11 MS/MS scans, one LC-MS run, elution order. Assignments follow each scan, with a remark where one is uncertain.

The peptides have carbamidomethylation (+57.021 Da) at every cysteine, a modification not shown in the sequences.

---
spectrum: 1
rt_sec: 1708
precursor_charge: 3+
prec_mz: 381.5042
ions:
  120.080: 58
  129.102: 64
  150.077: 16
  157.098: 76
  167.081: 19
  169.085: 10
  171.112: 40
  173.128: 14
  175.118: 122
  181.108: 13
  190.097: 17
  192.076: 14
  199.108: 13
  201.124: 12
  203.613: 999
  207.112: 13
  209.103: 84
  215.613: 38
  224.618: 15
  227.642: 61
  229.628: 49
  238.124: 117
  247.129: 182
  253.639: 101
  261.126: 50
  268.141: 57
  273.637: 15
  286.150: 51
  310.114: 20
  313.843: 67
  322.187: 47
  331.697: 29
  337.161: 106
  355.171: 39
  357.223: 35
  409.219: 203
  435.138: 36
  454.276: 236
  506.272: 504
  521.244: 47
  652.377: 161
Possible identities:
1. ERS(ph)PSPSFR (likely)
2. ERSPS(ph)PSFR (long shot)
Same sequence; the site is what is uncertain.
Protein's organism: Homo sapiens
Ions assigned (first sequence):
ion	m/z
imm. F	120.080
y_1	175.118
y_4 2+	253.639
b_2-H2O	268.141
b_2	286.150
b_5-H2O 2+	310.114
y_2	322.187
b_3-H3PO4	355.171
y_3	409.219
b_3-H2O	435.138
y_4	506.272

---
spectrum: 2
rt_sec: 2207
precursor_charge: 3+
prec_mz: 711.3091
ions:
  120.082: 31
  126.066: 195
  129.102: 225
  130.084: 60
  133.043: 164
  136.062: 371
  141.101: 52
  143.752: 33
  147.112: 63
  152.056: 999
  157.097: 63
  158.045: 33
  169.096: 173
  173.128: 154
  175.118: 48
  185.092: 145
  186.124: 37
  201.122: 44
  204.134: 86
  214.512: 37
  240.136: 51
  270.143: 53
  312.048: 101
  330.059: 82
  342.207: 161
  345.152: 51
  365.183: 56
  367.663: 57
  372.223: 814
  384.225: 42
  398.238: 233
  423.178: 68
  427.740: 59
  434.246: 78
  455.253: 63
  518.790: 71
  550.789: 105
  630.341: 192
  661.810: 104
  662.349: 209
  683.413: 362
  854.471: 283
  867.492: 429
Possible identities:
1. KVSSSS(ph)PQS(ph)GCPSPTIPAGK (long shot)
2. KVSSS(ph)S(ph)PQSGCPSPTIPAGK (long shot)
3. KVSS(ph)SS(ph)PQSGCPSPTIPAGK (long shot)
4. KVS(ph)SSS(ph)PQSGCPSPTIPAGK (long shot)
Same sequence; the site is what is uncertain.
Ions assigned (first sequence):
ion	m/z
y_1-H2O	129.102
y_1-NH3	130.084
imm. C(cam)	133.043
y_1	147.112
y_2-H2O	186.124
y_2	204.134
y_7 2+	342.207
y_4	372.223
b_4-H2O	384.225
y_9 2+	434.246
y_7	683.413
y_9	867.492

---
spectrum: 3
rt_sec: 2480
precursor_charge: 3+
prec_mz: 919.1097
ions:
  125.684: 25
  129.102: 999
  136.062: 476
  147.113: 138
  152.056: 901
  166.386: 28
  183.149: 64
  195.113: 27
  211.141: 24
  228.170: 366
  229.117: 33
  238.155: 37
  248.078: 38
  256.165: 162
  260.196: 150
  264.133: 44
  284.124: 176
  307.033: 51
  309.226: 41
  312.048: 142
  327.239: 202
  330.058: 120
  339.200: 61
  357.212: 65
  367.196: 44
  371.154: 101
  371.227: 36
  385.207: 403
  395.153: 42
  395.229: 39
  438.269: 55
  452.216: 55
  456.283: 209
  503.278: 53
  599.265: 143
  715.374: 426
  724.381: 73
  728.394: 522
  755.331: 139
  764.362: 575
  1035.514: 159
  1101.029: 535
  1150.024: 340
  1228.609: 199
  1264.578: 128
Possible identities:
1. VKVEPADSVESSPPSITHS(ph)PQNELK (likely)
2. VKVEPADSVESSPPSIT(ph)HSPQNELK (long shot)
Same sequence; the site is what is uncertain.
Protein's organism: Homo sapiens
Ions assigned (first sequence):
ion	m/z
y_1-H2O	129.102
y_1	147.113
b_2-NH3	211.141
b_2	228.170
y_2	260.196
internal-PAD	284.124
b_3-H2O	309.226
b_3	327.239
internal-KVE-H2O	339.200
internal-KVE	357.212
internal-PADS	371.154
y_3-H2O	371.227
internal-PPSI	395.229
b_4-H2O	438.269
b_4	456.283
y_4	503.278
internal-PADSVE	599.265
y_13-H3PO4 2+	715.374
y_6	728.394
y_13 2+	764.362
y_9-H3PO4	1035.514
b_12	1228.609
y_23 2+	1264.578

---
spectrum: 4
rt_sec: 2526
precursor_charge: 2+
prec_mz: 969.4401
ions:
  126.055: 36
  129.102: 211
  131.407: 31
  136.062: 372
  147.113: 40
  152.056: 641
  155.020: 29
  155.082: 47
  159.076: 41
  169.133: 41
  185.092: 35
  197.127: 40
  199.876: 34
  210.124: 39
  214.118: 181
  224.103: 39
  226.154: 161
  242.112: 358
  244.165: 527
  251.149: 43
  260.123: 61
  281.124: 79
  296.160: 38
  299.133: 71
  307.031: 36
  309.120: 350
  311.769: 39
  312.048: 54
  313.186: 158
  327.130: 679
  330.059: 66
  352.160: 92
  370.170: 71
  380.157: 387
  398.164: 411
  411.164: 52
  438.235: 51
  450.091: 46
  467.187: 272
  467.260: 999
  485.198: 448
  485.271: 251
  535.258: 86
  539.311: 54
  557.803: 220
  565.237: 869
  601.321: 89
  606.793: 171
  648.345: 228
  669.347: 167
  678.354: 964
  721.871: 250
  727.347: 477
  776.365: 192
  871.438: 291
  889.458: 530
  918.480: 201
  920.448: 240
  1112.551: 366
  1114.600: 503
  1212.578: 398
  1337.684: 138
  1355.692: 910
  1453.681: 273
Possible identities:
1. (pyro)-QNTASPGSPVNSHLPGS(ph)PK (near certain)
Mods: cyclisation to pyroglutamate on the N-terminus and phosphorylation on S17; Chemical formula: C79H125N24O31P; Intensity explained: 70%; Protein's organism: Homo sapiens
Ions assigned:
ion	m/z
y_1-H2O	129.102
y_1	147.113
internal-PG	155.082
internal-AS	159.076
internal-PV-CO	169.133
internal-SP	185.092
internal-PV	197.127
internal-VN	214.118
internal-SPG-H2O	224.103
y_2-H2O	226.154
internal-SPG	242.112
y_2	244.165
internal-HL	251.149
internal-TAS	260.123
a_3	299.133
b_3-H2O	309.120
y_3-H3PO4	313.186
b_3	327.130
a_4	370.170
b_4-H2O	380.157
b_4	398.164
y_3	411.164
internal-PGSPV	438.235
b_5-H2O	467.187
y_5-H3PO4	467.260
b_5	485.198
internal-PVNSH	535.258
y_11-H3PO4 2+	557.803
y_5	565.237
y_12-H3PO4 2+	601.321
y_11 2+	606.793
internal-PVNSHL	648.345
y_14-H3PO4 2+	678.354
y_15-H3PO4 2+	721.871
y_14 2+	727.347
y_9-H3PO4	918.480
prec-H3PO4 2+	920.448
y_11-H3PO4	1114.600
y_11	1212.578
y_14	1453.681

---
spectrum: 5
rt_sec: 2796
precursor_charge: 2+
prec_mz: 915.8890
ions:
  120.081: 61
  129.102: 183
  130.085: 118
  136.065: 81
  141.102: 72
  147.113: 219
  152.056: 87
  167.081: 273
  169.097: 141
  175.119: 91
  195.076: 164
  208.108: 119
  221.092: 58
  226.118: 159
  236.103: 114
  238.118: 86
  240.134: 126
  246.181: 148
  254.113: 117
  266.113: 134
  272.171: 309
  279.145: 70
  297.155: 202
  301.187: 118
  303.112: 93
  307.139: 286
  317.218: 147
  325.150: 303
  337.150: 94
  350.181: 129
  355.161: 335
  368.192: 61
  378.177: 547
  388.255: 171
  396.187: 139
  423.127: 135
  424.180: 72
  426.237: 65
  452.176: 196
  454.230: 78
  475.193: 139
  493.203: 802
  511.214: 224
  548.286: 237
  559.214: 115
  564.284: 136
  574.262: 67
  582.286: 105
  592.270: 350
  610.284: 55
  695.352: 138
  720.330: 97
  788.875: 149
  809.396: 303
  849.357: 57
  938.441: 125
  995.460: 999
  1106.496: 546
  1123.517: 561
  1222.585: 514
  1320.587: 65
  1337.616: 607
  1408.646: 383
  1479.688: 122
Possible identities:
1. SS(ph)PAADVQGENFCAAVK (very likely)
2. S(ph)SPAADVQGENFCAAVK (long shot)
Same sequence; the site is what is uncertain.
Mods: phosphorylation on S2; Chemical formula: C73H116N21O30PS; Intensity explained: 59%; Protein's organism: Homo sapiens
Ions assigned (first sequence):
ion	m/z
imm. F	120.081
y_1-H2O	129.102
y_1-NH3	130.085
internal-PA-CO	141.102
y_1	147.113
internal-PA	169.097
internal-PAA	240.134
y_2	246.181
b_3-H3PO4	254.113
internal-CAA	303.112
y_3	317.218
b_4-H3PO4	325.150
internal-PAAD	355.161
y_4	388.255
b_5-H3PO4	396.187
b_4	423.127
internal-PAADV	454.230
b_6-H3PO4	511.214
y_5	548.286
internal-PAADVQ	582.286
b_7-H3PO4	610.284
y_6	695.352
y_15 2+	788.875
y_7	809.396
y_8	938.441
y_9	995.460
y_10-NH3	1106.496
y_10	1123.517
y_11	1222.585
y_12-NH3	1320.587
y_12	1337.616
y_13	1408.646
y_14	1479.688

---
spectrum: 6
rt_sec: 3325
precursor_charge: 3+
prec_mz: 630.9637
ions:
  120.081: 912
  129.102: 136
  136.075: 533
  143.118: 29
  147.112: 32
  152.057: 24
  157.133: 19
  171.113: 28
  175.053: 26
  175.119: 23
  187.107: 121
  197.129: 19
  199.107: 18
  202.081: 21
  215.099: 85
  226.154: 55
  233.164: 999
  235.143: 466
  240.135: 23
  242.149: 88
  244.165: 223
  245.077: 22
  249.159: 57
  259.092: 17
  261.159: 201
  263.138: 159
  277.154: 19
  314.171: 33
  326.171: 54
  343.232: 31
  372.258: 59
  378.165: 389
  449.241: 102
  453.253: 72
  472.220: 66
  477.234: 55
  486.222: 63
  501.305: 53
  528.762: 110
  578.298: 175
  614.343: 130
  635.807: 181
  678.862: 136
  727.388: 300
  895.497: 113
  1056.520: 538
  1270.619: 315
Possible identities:
1. FIYVDVLS(ph)EDEEKPK (near certain)
Mods: phosphorylation on S8; Chemical formula: C83H128N17O31P; Intensity explained: 80%; Protein's organism: Homo sapiens
Ions assigned:
ion	m/z
imm. F	120.081
y_1-H2O	129.102
imm. Y	136.075
y_1	147.112
y_2-H2O	226.154
a_2	233.164
internal-YV-CO	235.143
y_4-H2O 2+	242.149
y_2	244.165
internal-ED	245.077
internal-IY-CO	249.159
internal-EE	259.092
b_2	261.159
internal-YV	263.138
internal-IY	277.154
internal-VDV	314.171
y_3	372.258
internal-YVD	378.165
y_8-H3PO4 2+	472.220
internal-YVDV	477.234
y_4	501.305
y_9-H3PO4 2+	528.762
y_10-H3PO4 2+	578.298
y_11-H3PO4 2+	635.807
y_9-H3PO4	1056.520
y_11-H3PO4	1270.619

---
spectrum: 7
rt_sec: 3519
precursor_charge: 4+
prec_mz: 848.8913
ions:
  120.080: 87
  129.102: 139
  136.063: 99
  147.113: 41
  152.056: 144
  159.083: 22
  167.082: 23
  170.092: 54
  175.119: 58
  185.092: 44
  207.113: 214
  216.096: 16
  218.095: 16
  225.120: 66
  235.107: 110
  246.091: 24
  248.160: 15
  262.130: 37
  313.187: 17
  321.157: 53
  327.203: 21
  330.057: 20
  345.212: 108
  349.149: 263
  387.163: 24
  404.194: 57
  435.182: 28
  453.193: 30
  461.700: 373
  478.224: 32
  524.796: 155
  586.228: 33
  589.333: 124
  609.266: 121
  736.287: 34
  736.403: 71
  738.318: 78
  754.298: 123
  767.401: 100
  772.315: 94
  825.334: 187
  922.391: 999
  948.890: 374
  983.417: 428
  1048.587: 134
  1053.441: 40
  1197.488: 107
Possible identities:
1. EMTHSWPPPLT(ph)AIHT(ph)PSTAEPSKFPFPTK (likely)
2. EMTHSWPPPLTAIHT(ph)PS(ph)TAEPSKFPFPTK (long shot)
3. EMTHSWPPPLTAIHT(ph)PST(ph)AEPSKFPFPTK (long shot)
Same sequence; the site is what is uncertain.
Ions assigned (first sequence):
ion	m/z
imm. F	120.080
y_1-H2O	129.102
y_1	147.113
y_2	248.160
internal-PSK	313.187
y_3-H2O	327.203
y_3	345.212
b_7 2+	435.182
y_9 2+	524.796
b_5	586.228
y_5	589.333
y_6	736.403
b_6-H2O	754.298
y_14 2+	767.401
b_6	772.315
y_9	1048.587

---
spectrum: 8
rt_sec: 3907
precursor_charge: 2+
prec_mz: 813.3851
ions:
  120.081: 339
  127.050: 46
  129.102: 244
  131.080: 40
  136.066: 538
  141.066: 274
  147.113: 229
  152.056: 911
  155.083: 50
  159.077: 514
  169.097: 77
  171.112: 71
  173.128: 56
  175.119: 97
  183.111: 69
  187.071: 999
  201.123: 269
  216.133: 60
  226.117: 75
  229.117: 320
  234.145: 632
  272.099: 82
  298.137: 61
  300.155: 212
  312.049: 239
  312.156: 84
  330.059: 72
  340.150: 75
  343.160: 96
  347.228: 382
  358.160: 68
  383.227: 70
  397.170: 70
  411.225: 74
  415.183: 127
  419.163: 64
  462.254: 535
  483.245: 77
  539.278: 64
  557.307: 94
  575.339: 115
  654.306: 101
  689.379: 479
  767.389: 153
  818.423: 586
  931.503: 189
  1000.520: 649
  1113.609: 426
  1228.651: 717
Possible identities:
1. GELDLS(ph)LENLDLSK (near certain)
Mods: phosphorylation on S6; Chemical formula: C66H113N16O29P; Intensity explained: 63%; Protein's organism: Homo sapiens
Ions assigned:
ion	m/z
y_1-H2O	129.102
y_1	147.113
a_2	159.077
internal-LS-CO	173.128
internal-LS-H2O	183.111
b_2	187.071
internal-LS	201.123
y_2-H2O	216.133
internal-LD	229.117
y_2	234.145
b_3	300.155
internal-ELD-H2O	340.150
internal-NLD	343.160
y_3	347.228
internal-ELD	358.160
b_4-H2O	397.170
b_4	415.183
y_4	462.254
y_10-H3PO4 2+	557.307
y_5	575.339
y_6	689.379
y_7	818.423
y_8	931.503
y_9-H3PO4	1000.520
y_10-H3PO4	1113.609

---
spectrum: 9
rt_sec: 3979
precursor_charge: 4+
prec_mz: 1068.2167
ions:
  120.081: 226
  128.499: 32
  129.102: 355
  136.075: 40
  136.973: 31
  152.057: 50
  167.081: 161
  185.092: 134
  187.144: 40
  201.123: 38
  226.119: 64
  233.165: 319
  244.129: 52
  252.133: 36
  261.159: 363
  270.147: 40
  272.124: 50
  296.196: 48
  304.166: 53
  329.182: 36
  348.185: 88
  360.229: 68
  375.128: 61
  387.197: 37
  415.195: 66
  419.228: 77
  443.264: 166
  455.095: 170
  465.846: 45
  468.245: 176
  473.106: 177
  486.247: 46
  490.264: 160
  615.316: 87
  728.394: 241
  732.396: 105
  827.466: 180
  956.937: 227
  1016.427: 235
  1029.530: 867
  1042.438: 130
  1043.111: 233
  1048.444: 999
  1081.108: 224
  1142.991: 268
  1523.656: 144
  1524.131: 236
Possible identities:
1. FIVT(ph)LDGVPSPPGYMSDQEEDMCFEGMKPVNQTAASNK (toss-up)
2. FIVTLDGVPS(ph)PPGYMSDQEEDMCFEGMKPVNQTAASNK (long shot)
3. FIVTLDGVPSPPGYMS(ph)DQEEDMCFEGMKPVNQTAASNK (long shot)
Same sequence; the site is what is uncertain.
Protein's organism: Homo sapiens
Ions assigned (first sequence):
ion	m/z
imm. F	120.081
y_1-H2O	129.102
imm. Y	136.075
internal-PS-H2O	167.081
internal-PS	185.092
a_2	233.165
y_2-NH3	244.129
internal-PPG	252.133
b_2	261.159
internal-DGV	272.124
y_3	348.185
b_3	360.229
internal-PPGY	415.195
y_4	419.228
b_4-H3PO4	443.264
y_5	490.264
b_7-H3PO4	728.394
b_8-H3PO4	827.466
y_17 2+	956.937
y_10	1029.530
y_27-H2O 2+	1523.656
y_27-NH3 2+	1524.131

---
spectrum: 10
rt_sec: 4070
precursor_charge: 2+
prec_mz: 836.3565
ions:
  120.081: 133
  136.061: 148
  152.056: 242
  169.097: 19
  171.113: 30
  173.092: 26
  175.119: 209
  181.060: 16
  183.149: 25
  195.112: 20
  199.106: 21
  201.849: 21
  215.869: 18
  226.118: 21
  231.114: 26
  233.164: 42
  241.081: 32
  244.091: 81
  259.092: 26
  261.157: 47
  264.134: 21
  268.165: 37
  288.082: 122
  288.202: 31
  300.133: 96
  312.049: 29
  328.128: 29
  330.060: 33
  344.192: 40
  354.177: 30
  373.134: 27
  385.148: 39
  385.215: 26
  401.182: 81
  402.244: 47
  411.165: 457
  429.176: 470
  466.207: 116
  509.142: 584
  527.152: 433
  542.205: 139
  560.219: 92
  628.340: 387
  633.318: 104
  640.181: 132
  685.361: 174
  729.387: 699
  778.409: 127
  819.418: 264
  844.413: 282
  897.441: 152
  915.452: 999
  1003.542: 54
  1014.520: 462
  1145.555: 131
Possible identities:
1. (pyro)-QS(ph)FTMVADTPENLR (near certain)
Mods: cyclisation to pyroglutamate on the N-terminus and phosphorylation on S2; Chemical formula: C68H107N18O27PS; Intensity explained: 67%; Protein's organism: Homo sapiens
Ions assigned:
ion	m/z
imm. F	120.081
internal-VA	171.113
y_1	175.119
b_2-H3PO4	181.060
internal-TP	199.106
internal-MV	231.114
internal-EN	244.091
y_2	288.202
b_3-H3PO4	328.128
y_3-NH3	385.215
y_3	402.244
b_4-H3PO4	429.176
b_4-H2O	509.142
b_4	527.152
b_5-H3PO4	560.219
y_5	628.340
b_5-H2O	640.181
y_6	729.387
y_7	844.413
y_8-H2O	897.441
y_8	915.452
y_9	1014.520
y_10	1145.555

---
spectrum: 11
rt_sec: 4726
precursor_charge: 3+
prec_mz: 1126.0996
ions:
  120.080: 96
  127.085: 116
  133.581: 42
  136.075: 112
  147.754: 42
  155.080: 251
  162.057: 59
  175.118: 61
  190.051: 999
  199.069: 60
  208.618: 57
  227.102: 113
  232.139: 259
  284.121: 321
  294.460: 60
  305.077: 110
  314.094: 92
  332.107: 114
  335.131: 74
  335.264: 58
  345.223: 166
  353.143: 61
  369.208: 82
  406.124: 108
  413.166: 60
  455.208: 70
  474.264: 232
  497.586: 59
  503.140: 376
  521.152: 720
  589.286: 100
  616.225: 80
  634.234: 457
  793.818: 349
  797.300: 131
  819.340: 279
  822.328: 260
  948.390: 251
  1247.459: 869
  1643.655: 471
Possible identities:
1. (ac)-M(ox)DTDLYDEFGNYIGPELDS(ph)DEDDDELGR (near certain)
Mods: acetylation on the N-terminus, oxidation on M1 and phosphorylation on S19; Chemical formula: C138H199N32O63PS; Intensity explained: 93%; Protein's organism: Homo sapiens
Ions assigned:
ion	m/z
imm. F	120.080
internal-GP-CO	127.085
imm. Y	136.075
internal-GP	155.080
a_1	162.057
y_1	175.118
b_1	190.051
internal-PE	227.102
y_2	232.139
internal-GPE	284.121
b_2	305.077
internal-DTD-H2O	314.094
internal-DTD	332.107
internal-GNY	335.131
y_3	345.223
b_3	406.124
internal-PELD	455.208
y_4	474.264
b_4-H2O	503.140
b_4	521.152
y_5	589.286
b_5-H2O	616.225
b_5	634.234
y_14-H3PO4 2+	793.818
b_6	797.300
y_7	819.340
y_15-H3PO4 2+	822.328
y_8	948.390
y_11-H3PO4	1247.459
y_15-H3PO4	1643.655

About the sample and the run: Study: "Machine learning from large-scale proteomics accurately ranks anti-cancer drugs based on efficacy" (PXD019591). Derived from Homo sapiens. Recorded for this sample: material: cancer cell line. The enzyme used for digestion was trypsin. Instrument of acquisition: Q Exactive Plus.